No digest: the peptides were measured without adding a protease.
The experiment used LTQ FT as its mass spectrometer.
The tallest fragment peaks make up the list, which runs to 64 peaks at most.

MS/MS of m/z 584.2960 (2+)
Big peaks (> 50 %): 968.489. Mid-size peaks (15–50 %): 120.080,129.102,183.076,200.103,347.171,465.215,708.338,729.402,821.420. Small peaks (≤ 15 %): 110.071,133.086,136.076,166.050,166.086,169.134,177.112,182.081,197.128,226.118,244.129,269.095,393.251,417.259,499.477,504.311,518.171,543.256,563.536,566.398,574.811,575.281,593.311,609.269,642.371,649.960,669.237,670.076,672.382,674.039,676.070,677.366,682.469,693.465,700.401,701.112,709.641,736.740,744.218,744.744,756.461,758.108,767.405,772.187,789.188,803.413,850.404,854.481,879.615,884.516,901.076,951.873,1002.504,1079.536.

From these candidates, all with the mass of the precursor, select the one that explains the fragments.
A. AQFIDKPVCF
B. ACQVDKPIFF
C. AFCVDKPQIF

Choose A, AQFIDKPVCF.

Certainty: 99%
Matched peaks:
mz,ion
120.080,imm(F)
166.086,y1
169.134,internal PV-CO
183.076,b2-NH3
197.128,internal PV
200.103,b2
244.129,internal DK
269.095,y2
347.171,b3
465.215,y4
575.281,b5
593.311,y5
708.338,y6
803.413,y7-H2O
821.420,y7
968.489,y8
1002.504,b9